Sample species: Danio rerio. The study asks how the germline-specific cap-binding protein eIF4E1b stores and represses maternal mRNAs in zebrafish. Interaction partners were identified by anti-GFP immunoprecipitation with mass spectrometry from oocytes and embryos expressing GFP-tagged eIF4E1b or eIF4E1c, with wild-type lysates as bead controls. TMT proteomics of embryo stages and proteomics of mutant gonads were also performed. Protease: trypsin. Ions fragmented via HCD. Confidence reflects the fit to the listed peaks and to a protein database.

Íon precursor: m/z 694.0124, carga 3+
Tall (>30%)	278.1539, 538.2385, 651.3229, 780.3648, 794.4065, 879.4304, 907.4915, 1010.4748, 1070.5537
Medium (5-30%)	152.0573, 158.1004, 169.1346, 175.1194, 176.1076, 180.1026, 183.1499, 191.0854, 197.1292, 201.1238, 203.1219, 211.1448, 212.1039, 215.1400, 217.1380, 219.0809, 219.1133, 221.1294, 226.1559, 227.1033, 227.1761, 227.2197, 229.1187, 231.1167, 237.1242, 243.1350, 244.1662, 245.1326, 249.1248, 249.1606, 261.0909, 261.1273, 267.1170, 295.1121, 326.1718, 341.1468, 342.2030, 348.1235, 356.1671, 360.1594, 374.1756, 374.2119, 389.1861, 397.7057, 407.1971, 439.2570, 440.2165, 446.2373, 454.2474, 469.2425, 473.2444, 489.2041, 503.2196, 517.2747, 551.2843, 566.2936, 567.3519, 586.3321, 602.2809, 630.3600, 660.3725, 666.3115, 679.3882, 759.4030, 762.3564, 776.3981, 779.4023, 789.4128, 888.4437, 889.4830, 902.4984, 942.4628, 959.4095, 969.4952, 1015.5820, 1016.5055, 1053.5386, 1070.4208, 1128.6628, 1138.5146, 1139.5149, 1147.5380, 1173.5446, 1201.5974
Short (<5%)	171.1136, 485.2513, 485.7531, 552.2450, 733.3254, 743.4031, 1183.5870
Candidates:
  KPNEPIDLYMVEIMEMK - confident
Modified residues: none | Formula: C92H150N20O28S3 | Calculated monoisotopic mass: 2079.0091 Da | Bonds covered: 12 of 16 | Protein match: Chaperonin-containing TCP1, subunit 6A (zeta 1) (cct6a, Q7ZYX4) | Observed mass: 2079.015 Da | Residues whose order the peaks leave open: K1-P2, N3-E4, I6-D7, M16-K17
Annotated peaks: 183.1499: int. PI-CO | 201.1238: int. ID-CO | 203.1219: int. MV-CO | 211.1448: int. PI | 212.1039: int. PN | 215.1400: int. EI-CO | 217.1380: int. IM-CO | 226.1559: b2 | 227.1033: int. EP | 229.1187: int. ID | 231.1167: int. MV | 243.1350: int. EI | 245.1326: int. IM | 261.0909: int. ME | 261.1273: y2-NH3 | 267.1170: int. YM-CO | 278.1539: y2 | 295.1121: int. YM | 326.1718: int. PID | 341.1468: int. PNE | 342.2030: int. IDL | 356.1671: int. EIM-H2O | 360.1594: int. MVE | 374.1756: int. EIM | 389.1861: y3-H2O | 397.7057: b7++ | 407.1971: y3 | 439.2570: int. PIDL | 440.2165: y7++ | 454.2474: b8++ | 469.2425: b4 | 473.2444: int. MVEI | 503.2196: int. EIME | 538.2385: y4 | 551.2843: int. PNEPI | 566.2936: b5 | 651.3229: y5 | 666.3115: int. PNEPID | 762.3564: y6-H2O | 776.3981: b7-H2O | 780.3648: y6 | 794.4065: b7 | 879.4304: y7 | 889.4830: b8-H2O | 907.4915: b8 | 1010.4748: y8 | 1070.5537: b9 | 1173.5446: y9 | 1183.5870: b10-H2O | 1201.5974: b10
Looks chimeric with: SM(ox)EAEMIQMQEELAAAER, charge 3, m/z 694.98; its peaks: 175.1194: y1 | 446.2373: y4 | 517.2747: y5 | 630.3600: y6 | 759.4030: y7 | 888.4437: y8 | 1016.5055: y9 | 1147.5380: y10